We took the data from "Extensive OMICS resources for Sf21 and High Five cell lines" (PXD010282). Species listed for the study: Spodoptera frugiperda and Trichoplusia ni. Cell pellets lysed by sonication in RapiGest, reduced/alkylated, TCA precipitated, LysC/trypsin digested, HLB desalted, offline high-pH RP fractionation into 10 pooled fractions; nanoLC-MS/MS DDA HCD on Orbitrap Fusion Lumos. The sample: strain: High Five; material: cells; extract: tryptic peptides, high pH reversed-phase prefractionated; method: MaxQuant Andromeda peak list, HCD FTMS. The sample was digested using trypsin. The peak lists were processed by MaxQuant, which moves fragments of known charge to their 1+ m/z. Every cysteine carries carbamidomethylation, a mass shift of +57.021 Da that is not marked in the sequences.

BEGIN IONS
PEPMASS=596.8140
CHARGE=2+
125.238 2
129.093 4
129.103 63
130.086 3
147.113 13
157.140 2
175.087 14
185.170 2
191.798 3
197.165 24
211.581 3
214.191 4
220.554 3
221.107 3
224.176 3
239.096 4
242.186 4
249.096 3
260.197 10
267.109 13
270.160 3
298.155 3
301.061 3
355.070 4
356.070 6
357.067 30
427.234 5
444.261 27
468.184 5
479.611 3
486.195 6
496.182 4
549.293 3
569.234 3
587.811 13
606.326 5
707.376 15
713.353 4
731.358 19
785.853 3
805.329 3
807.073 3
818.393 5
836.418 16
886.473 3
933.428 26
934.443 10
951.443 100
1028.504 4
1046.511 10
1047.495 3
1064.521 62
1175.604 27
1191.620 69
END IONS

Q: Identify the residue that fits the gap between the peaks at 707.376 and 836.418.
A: The separation is 129.042, consistent with glutamate (E) at residue mass 129.043.

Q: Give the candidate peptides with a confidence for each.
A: KIDETGSW[Oxidation]LK
Posterior probability: 90%

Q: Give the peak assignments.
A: 129.103 -> y1-H2O, 130.086 -> y1-NH3, 147.113 -> y1, 214.191 -> a2, 224.176 -> b2-H2O, 242.186 -> b2, 260.197 -> y2, 444.261 -> y3-H2O, 549.293 -> y4, 587.811 -> precursor-H2O^2, 606.326 -> y5, 707.376 -> y6, 713.353 -> b7-H2O, 731.358 -> b7, 818.393 -> y7-H2O, 836.418 -> y7, 933.428 -> b8, 951.443 -> y8, 1028.504 -> b9-H2O, 1046.511 -> b9, 1047.495 -> y9-NH3, 1064.521 -> y9